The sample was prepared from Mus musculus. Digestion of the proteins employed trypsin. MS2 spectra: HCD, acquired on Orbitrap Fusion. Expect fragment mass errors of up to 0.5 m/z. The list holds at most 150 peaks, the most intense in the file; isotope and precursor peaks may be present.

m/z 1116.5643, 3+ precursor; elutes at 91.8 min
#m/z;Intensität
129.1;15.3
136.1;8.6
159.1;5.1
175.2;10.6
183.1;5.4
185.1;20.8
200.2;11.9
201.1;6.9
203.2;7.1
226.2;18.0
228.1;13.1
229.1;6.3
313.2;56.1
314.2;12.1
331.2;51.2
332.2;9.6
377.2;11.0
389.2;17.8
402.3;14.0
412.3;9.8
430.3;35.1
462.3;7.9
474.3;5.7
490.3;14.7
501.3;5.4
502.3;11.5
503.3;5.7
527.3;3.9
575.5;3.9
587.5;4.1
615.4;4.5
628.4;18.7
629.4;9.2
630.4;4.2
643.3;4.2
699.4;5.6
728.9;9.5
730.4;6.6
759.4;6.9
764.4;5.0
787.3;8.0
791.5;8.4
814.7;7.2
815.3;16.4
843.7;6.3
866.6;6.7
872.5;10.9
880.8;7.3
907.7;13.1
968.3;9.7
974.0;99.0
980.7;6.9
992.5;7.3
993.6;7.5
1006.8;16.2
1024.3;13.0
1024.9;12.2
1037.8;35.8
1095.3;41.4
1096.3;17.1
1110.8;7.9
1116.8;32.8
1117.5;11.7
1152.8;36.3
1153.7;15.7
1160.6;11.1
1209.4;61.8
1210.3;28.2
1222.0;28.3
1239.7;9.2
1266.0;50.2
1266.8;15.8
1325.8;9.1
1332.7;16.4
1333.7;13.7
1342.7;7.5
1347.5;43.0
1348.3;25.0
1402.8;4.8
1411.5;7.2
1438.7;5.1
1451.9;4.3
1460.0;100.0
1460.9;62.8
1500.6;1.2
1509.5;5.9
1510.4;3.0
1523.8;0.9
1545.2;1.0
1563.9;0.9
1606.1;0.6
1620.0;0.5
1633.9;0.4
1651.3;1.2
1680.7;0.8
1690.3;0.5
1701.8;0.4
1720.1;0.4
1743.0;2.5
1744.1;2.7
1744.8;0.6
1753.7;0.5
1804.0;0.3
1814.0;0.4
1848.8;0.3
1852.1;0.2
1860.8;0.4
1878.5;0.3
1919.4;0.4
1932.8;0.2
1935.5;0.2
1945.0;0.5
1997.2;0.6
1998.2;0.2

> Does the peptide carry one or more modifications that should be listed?
No modification to report.

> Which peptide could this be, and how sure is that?
  TTQVPQYILDDFIQNDRAAECNIVVTQPR [99%]

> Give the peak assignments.
175.2 [y(1)], 501.3 [y(4)], 699.4 [y(6)], 615.4 [y(11)++], 728.9 [y(13)++], 843.7 [y(15)++], 1814.0 [y(16)], 907.7 [y(16)++], 643.3 [y(17)+++], 1037.8 [y(18)++], 1095.3 [y(19)++], 730.4 [y(19)+++], 1152.8 [y(20)++], 1209.4 [y(21)++], 1266.0 [y(22)++], 1347.5 [y(23)++], 1411.5 [y(24)++], 1460.0 [y(25)++], 974.0 [y(25)+++], 1509.5 [y(26)++], 1006.8 [y(26)+++], 203.2 [b(2)], 331.2 [b(3)], 430.3 [b(4)], 527.3 [b(5)], 1024.3 [b(17)++], 1160.6 [b(20)++], 1438.7 [y(13)-H2O], 185.1 [b(2)-H2O], 313.2 [b(3)-H2O], 412.3 [b(4)-H2O], 402.3 [a(4)], 1110.8 [prec-H2O+++], 136.1 [imm(Y)]